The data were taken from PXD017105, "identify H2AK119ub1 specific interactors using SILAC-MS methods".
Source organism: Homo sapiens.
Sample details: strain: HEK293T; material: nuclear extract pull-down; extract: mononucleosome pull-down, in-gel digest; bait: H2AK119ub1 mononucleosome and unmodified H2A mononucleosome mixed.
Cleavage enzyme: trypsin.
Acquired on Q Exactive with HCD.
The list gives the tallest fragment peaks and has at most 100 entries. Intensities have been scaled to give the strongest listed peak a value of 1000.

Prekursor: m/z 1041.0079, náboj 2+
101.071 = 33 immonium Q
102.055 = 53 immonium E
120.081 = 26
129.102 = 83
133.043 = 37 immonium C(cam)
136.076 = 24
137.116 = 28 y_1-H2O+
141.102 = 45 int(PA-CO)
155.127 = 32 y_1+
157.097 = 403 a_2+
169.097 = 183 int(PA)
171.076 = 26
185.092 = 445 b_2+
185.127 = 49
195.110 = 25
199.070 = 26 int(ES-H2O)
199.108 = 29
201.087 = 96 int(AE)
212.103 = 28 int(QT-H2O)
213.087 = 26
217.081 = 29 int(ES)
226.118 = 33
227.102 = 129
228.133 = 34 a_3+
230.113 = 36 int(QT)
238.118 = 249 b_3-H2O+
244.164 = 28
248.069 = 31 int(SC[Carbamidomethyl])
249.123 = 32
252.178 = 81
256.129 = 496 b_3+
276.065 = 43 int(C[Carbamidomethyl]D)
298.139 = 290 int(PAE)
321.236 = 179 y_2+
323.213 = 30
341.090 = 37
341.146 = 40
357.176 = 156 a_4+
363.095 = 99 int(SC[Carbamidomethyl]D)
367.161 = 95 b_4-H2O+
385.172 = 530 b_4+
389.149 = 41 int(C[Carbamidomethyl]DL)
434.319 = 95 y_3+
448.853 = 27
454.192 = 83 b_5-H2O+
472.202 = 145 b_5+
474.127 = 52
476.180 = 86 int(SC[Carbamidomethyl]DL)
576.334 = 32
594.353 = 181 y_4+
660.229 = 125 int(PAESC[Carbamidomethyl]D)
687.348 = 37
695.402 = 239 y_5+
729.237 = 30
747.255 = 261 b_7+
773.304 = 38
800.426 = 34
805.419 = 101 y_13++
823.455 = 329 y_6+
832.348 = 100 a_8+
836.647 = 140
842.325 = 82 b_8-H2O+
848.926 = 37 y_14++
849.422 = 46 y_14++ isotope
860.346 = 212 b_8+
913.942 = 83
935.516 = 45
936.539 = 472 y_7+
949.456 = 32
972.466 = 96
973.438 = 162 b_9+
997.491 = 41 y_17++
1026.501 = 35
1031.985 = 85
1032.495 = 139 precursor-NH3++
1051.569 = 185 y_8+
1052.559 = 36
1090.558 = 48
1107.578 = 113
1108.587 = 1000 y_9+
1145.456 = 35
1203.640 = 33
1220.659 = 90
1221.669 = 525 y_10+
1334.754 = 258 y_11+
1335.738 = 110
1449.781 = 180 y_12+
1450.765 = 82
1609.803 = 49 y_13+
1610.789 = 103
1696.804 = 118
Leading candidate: SPAESC[Carbamidomethyl]DLLGDIQTC[Carbamidomethyl]IR[Label:13C(6)15N(4)]K[Label:13C(6)15N(2)] - 99%
Mods: carbamidomethylation on C6, carbamidomethylation on C15, a heavy SILAC label on R17 and a heavy SILAC label on K18
Theoretical neutral mass: 2080.0048 Da
Precursor mass error: -1.7 ppm
Bond coverage: 17 of 17
Protein match: Myb-binding protein 1A (MYBBP1A, Q9BQG0)
Taxon: Homo sapiens
Precursor neutral mass: 2080.001 Da
Residues whose order the peaks leave open: none